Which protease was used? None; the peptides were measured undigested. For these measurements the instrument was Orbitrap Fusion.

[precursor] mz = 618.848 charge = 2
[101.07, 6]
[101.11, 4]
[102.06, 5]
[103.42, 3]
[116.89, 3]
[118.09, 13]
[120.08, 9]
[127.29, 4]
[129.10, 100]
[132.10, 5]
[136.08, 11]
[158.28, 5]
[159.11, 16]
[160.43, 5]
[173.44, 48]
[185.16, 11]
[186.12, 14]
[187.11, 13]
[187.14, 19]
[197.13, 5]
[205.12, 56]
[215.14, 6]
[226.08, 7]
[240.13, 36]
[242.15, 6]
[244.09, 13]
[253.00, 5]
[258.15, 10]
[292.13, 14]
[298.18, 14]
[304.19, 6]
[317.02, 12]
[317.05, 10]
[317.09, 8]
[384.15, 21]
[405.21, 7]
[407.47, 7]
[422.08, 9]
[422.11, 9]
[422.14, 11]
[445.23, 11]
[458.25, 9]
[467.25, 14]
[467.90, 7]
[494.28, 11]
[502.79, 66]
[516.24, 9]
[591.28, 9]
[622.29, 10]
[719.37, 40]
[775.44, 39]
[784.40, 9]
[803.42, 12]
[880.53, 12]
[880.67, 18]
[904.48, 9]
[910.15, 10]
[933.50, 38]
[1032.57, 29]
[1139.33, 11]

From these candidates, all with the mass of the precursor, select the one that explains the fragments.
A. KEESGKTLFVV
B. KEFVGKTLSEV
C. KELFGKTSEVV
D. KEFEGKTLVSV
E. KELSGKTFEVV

The answer is D, KEFEGKTLVSV. Count of matched b and y ions: 2 for A, 3 for B, 2 for C, 10 for D and 2 for E.

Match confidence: secure, 99%
Fragment annotation: a1 at 101.11 | imm. E at 102.06 | y1 at 118.09 | imm. F at 120.08 | y2-18 at 187.11 | y2 at 205.12 | b2-18 at 240.13 | b2 at 258.15 | y3 at 304.19 | b3 at 405.21 | b8-18^2 at 458.25 | b8^2 at 467.25 | b4-18 at 516.24 | b5 at 591.28 | b6 at 719.37 | b8 at 933.50 | b9 at 1032.57